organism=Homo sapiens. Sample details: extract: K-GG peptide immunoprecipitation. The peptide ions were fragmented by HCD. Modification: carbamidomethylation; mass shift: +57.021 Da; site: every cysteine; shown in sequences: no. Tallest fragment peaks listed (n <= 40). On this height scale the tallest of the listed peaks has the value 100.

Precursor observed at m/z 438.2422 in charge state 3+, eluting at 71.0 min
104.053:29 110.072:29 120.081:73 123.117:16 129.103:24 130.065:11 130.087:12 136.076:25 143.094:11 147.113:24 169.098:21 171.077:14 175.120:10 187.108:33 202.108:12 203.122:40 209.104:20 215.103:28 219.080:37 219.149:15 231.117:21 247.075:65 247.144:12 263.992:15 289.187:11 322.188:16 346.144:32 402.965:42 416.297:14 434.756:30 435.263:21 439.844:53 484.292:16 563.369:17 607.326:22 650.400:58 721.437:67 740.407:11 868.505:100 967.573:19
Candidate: VDMVFASFIRK
Probability: 99%
Alternatives: none found
Theoretical neutral mass: 1311.7009 Da; Bond coverage: 9 of 10; Protein match: Pyruvate kinase PKM (PKM, P14618); Neutral mass: 1311.705 Da
Annotated peaks: 147.113 is y1; 416.297 is y3; 563.369 is y4; 650.400 is y5; 721.437 is y6; 868.505 is y7; 434.756 is y7 2+; 967.573 is y8; 484.292 is y8 2+; 607.326 is y10 2+; 215.103 is b2; 346.144 is b3; 129.103 is y1-H2O; 130.087 is y1-NH3; 187.108 is a2; 203.122 is internal MV-CO; 219.080 is internal DM-CO; 219.149 is internal VF-CO; 231.117 is internal MV; 247.075 is internal DM; 247.144 is internal VF; 104.053 is imm(M); 120.081 is imm(F)